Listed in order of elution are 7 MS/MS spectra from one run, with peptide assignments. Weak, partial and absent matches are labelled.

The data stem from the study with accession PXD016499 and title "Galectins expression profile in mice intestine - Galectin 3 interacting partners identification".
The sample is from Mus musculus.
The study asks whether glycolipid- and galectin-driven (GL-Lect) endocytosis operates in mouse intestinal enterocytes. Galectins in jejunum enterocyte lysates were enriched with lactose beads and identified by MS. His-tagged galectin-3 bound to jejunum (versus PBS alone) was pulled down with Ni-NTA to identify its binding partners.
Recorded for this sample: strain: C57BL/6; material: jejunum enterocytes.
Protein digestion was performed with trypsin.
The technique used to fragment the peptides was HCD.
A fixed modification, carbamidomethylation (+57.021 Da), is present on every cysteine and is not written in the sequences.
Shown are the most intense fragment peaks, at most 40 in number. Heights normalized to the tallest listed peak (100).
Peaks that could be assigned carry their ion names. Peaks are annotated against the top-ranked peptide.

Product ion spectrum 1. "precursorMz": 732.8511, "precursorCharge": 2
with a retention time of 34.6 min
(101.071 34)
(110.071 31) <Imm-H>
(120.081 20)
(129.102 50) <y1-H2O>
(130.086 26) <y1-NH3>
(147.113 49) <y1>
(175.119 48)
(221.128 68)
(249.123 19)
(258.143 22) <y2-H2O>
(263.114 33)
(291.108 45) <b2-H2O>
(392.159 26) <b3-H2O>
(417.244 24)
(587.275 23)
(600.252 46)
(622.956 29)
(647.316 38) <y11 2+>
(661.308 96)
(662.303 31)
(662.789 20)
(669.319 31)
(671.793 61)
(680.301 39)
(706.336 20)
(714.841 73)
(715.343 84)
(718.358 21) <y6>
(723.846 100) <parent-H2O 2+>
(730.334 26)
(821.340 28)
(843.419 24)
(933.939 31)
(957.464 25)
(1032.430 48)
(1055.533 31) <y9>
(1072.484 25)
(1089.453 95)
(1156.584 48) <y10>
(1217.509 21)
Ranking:
1. [Acetyl]-EHTSHLEAELEK: 30%
2. something else: 70%

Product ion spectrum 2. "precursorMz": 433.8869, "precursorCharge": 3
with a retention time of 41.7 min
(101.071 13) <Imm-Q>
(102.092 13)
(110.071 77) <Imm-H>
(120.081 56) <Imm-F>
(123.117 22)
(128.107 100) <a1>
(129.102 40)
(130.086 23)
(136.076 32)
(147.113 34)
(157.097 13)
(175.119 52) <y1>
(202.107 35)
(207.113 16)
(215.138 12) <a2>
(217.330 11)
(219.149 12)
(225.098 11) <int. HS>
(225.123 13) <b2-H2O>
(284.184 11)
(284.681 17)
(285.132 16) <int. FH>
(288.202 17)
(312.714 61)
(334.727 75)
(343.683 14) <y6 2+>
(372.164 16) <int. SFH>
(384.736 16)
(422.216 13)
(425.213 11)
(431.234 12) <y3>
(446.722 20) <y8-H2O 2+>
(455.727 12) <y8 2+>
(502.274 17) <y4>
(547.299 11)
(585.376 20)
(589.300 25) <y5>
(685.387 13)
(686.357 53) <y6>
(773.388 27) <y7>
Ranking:
1. [Acetyl]-LSFHSPSAQQR: 85%
2. something else: 15%

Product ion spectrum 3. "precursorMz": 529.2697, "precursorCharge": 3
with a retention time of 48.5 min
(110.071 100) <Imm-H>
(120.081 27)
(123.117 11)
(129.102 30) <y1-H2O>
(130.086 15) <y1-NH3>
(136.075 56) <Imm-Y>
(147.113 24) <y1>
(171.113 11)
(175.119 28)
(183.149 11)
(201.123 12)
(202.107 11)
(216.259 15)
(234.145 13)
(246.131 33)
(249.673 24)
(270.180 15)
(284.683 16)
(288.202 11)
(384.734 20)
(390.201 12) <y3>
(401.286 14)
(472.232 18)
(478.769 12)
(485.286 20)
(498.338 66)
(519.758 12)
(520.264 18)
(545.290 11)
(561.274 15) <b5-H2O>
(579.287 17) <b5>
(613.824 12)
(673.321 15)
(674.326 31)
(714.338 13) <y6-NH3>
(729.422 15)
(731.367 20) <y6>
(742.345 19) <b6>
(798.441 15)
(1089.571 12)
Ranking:
1. [Acetyl]-ANHTIYINNLNEK: 35%
2. something else: 65%

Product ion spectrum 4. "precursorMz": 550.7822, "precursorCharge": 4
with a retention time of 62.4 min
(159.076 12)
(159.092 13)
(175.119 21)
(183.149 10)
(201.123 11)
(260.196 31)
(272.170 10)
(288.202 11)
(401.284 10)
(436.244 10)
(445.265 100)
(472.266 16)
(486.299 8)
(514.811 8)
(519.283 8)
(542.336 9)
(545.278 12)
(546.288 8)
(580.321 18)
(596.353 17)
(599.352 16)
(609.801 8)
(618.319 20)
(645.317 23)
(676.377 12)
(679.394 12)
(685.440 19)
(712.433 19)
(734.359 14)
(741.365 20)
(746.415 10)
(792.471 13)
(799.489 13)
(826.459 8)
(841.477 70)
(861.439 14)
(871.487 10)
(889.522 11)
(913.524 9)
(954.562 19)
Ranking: not identified

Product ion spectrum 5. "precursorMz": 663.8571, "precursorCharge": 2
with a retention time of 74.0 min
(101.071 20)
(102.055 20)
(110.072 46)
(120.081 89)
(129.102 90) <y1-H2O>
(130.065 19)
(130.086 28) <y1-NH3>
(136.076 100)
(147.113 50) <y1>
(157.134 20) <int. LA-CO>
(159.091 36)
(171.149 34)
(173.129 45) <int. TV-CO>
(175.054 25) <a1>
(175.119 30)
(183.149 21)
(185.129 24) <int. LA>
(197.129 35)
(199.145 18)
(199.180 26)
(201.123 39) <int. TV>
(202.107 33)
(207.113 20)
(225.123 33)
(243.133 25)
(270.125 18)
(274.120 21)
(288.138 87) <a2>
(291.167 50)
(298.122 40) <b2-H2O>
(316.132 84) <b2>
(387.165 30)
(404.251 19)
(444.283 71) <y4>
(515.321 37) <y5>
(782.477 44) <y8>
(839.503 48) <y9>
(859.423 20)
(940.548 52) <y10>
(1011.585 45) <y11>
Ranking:
1. [Acetyl]-CLATGPGIAPTVK: 80%
2. something else: 20%

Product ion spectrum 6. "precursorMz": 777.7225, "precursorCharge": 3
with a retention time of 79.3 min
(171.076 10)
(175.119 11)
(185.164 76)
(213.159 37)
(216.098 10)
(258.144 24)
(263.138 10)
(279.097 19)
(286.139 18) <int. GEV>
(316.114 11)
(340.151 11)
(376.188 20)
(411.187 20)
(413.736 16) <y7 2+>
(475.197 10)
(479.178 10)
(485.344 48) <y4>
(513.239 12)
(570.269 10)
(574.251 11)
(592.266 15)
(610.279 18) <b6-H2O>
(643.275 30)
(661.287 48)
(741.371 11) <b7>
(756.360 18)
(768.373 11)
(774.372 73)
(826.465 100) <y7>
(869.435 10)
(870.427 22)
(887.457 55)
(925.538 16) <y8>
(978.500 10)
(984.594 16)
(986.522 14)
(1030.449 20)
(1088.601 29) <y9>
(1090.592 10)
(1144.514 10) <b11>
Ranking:
1. [Acetyl]-EQGATVLCGGEVYVPEDPKLK: 35%
2. something else: 65%

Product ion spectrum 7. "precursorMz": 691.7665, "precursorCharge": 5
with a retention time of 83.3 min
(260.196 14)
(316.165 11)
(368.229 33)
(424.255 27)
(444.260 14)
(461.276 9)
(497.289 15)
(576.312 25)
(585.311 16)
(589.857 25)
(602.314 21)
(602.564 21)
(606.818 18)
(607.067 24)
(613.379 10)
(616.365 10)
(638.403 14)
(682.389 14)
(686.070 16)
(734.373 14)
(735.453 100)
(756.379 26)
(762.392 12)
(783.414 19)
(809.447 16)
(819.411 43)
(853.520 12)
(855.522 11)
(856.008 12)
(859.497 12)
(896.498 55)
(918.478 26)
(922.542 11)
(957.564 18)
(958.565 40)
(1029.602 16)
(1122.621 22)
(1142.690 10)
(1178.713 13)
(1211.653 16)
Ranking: none found